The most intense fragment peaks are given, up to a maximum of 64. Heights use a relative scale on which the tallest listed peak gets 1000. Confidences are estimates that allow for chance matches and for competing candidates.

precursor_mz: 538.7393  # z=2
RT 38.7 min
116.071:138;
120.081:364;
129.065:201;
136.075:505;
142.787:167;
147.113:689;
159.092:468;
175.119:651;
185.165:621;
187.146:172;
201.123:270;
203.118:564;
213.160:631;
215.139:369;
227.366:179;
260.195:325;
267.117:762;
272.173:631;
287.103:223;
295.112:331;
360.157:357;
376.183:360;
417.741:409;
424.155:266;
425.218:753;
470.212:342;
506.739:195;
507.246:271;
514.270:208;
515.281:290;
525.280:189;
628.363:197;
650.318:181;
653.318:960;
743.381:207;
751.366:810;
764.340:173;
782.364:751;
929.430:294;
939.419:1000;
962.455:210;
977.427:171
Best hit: M[Oxidation]FEIDYSR
Match confidence: 0.99
PTMs: oxidation on M1; Formula: C47H69N11O16S; Precursor error: -0.4 ppm; Bonds covered: 5 of 7; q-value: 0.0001; Observed mass: 1075.464 Da
Identified fragments: 120.08 = imm(F) | 136.08 = imm(Y) | 175.12 = y1 | 267.12 = a2 | 295.11 = b2 | 360.16 = b3-64 | 424.16 = b3 | 425.22 = y3 | 506.74 = precursor-64^2+ | 653.32 = y5 | 782.36 = y6 | 929.43 = y7

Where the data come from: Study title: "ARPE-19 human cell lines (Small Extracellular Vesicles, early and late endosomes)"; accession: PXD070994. Taxon: Homo sapiens. Sample details: strain: ARPE-19; material: late endosomes; genotype: wild type. The proteins underwent trypsin digestion. Recorded on Q Exactive HF.